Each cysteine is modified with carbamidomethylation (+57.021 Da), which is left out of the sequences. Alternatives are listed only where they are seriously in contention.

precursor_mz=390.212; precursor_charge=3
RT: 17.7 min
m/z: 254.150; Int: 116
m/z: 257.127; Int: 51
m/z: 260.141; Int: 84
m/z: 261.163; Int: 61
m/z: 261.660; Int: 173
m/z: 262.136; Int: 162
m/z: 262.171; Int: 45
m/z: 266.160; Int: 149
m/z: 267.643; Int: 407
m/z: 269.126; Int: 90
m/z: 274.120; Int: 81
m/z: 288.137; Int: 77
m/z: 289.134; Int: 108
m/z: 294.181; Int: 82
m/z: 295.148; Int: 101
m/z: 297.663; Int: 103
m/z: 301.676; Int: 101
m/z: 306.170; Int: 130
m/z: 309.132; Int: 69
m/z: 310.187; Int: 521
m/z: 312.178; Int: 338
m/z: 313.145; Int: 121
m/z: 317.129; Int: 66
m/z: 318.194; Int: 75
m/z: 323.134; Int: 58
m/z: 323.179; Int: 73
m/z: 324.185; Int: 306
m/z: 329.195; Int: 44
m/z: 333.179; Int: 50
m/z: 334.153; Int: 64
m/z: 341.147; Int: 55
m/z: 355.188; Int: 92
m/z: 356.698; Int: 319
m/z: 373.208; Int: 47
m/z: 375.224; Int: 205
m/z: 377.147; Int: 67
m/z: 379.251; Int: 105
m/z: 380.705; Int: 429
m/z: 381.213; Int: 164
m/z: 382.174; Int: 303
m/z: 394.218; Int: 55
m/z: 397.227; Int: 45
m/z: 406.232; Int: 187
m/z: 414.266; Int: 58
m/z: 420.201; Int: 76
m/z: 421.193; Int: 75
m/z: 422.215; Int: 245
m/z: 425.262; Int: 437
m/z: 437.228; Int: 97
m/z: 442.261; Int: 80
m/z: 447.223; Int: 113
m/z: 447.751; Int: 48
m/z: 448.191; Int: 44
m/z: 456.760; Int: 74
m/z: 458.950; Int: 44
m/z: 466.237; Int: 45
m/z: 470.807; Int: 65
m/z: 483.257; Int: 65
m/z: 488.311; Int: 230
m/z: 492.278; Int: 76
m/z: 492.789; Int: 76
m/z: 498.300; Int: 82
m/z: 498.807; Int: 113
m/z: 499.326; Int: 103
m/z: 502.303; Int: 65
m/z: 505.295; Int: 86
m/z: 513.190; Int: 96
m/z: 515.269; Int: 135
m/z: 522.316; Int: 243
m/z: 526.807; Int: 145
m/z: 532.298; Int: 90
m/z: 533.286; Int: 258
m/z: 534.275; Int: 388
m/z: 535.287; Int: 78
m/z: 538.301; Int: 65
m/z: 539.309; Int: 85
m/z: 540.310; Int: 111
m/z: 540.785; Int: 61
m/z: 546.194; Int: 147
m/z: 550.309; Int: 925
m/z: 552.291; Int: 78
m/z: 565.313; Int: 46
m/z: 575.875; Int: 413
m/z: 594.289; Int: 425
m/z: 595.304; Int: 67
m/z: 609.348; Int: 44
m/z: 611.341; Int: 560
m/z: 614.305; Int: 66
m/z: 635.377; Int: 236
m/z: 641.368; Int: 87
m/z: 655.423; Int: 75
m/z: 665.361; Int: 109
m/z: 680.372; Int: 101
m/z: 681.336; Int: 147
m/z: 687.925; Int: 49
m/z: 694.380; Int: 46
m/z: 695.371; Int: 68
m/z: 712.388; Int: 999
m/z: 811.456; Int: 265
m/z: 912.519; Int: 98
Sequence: ANATVTWLHR, almost certain
Mods: none
Elemental formula: C52H81N17O14
Theoretical neutral mass: 1167.6149 Da
Bonds covered: 7 of 9
Precursor neutral mass: 1167.614 Da
Peak assignments:
| m/z | ion |
|---|---|
| 257.13 | b(3)+ |
| 295.15 | y(2)-NH3+ |
| 297.66 | y(4)-NH3++ |
| 306.17 | y(4)++ |
| 312.18 | y(2)+ |
| 341.15 | b(4)-NH3+ |
| 356.70 | y(5)++ |
| 373.21 | internal ATVT |
| 397.23 | y(6)-H2O++ |
| 406.23 | y(6)++ |
| 425.26 | y(3)+ |
| 437.23 | internal WLH |
| 447.75 | y(7)-H2O++ |
| 456.76 | y(7)++ |
| 492.28 | y(8)++ |
| 540.79 | y(9)-NH3++ |
| 611.34 | y(4)+ |
| 694.38 | y(5)-H2O+ |
| 712.39 | y(5)+ |
| 811.46 | y(6)+ |

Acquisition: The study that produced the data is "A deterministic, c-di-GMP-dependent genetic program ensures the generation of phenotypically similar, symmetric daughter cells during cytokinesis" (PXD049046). The biological material was derived from Myxococcus xanthus. Digest: trypsin. The peptide ions were fragmented by HCD; the mass spectrometer was Orbitrap Exploris 480.